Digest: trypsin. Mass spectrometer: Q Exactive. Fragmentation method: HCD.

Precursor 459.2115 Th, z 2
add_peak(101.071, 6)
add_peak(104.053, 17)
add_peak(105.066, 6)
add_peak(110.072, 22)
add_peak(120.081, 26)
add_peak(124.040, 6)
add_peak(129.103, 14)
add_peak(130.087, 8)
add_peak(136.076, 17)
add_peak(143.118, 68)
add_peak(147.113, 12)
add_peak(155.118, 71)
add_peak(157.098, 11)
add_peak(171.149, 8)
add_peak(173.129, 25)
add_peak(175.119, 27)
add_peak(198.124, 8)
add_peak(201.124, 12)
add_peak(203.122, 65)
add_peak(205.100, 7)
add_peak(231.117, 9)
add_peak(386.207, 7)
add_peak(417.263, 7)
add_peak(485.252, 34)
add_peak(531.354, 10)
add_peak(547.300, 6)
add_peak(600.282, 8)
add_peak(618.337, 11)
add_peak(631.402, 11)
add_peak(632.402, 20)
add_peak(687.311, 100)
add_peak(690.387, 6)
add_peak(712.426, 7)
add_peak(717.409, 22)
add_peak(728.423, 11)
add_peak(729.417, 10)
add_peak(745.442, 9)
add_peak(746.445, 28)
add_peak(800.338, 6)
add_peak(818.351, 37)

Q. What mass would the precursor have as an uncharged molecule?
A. With 1.00728 as the proton mass, (m/z − 1.00728) × 2 = 916.408 Da.

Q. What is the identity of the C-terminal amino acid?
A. R = arginine.

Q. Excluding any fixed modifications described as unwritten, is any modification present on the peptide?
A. Modifications to report: none.

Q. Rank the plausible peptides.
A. VMSDYFR, probability 0.99

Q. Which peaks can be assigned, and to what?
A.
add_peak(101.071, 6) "n/a"
add_peak(104.053, 17) "Imm-M"
add_peak(105.066, 6) "n/a"
add_peak(110.072, 22) "n/a"
add_peak(120.081, 26) "Imm-F"
add_peak(124.040, 6) "n/a"
add_peak(129.103, 14) "n/a"
add_peak(130.087, 8) "n/a"
add_peak(136.076, 17) "Imm-Y"
add_peak(143.118, 68) "n/a"
add_peak(147.113, 12) "n/a"
add_peak(155.118, 71) "n/a"
add_peak(157.098, 11) "n/a"
add_peak(171.149, 8) "n/a"
add_peak(173.129, 25) "n/a"
add_peak(175.119, 27) "y1"
add_peak(198.124, 8) "n/a"
add_peak(201.124, 12) "n/a"
add_peak(203.122, 65) "a2"
add_peak(205.100, 7) "n/a"
add_peak(231.117, 9) "b2"
add_peak(386.207, 7) "n/a"
add_peak(417.263, 7) "n/a"
add_peak(485.252, 34) "y3"
add_peak(531.354, 10) "n/a"
add_peak(547.300, 6) "n/a"
add_peak(600.282, 8) "y4"
add_peak(618.337, 11) "n/a"
add_peak(631.402, 11) "n/a"
add_peak(632.402, 20) "n/a"
add_peak(687.311, 100) "y5"
add_peak(690.387, 6) "n/a"
add_peak(712.426, 7) "n/a"
add_peak(717.409, 22) "n/a"
add_peak(728.423, 11) "n/a"
add_peak(729.417, 10) "n/a"
add_peak(745.442, 9) "n/a"
add_peak(746.445, 28) "n/a"
add_peak(800.338, 6) "y6-H2O"
add_peak(818.351, 37) "y6"

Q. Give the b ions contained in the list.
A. b2.

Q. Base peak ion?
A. It is y5 at m/z 687.311: the last 5 residues (SDYFR), charge 1+.